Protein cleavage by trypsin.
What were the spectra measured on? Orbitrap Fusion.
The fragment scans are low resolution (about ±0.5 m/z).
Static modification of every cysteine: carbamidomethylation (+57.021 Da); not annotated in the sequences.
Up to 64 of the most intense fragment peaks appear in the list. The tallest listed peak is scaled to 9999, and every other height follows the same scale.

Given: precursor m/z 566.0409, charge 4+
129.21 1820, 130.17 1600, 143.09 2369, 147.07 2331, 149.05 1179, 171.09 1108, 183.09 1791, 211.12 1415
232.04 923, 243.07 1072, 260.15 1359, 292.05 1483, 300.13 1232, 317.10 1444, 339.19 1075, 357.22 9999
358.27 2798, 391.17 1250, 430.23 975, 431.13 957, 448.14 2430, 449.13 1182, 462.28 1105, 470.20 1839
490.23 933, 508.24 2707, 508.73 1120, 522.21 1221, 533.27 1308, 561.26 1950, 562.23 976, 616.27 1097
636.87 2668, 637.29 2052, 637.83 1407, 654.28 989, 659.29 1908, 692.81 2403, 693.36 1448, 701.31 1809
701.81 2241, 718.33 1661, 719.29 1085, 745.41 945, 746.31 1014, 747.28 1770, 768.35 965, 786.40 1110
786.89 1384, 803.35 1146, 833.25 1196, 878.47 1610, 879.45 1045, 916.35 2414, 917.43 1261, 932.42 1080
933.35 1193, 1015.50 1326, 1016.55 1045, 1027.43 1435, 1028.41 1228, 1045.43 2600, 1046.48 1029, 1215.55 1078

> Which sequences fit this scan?
MCVGIEGLEGSIHGHDVIPLK [99%]

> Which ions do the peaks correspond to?
y_1 147.07
y_2 260.15
b_2 292.05
y_3-H2O 339.19
y_3 357.22
y_3 isotope 358.27
b_3 391.17
b_4 448.14
y_4 470.20
y_9++ 508.24
a_5 533.27
b_5 561.26
b_5 isotope 562.23
y_12++ 636.87
y_13++ 701.81
b_7 747.28
y_15++ 786.89
y_8 878.47
y_8 isotope 879.45
y_9 1015.50
y_9 isotope 1016.55

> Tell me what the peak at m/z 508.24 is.
For m/z 508.24, the assignment is y_9++: the last 9 residues (HGHDVIPLK), charge 2+.

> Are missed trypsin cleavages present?
No, none.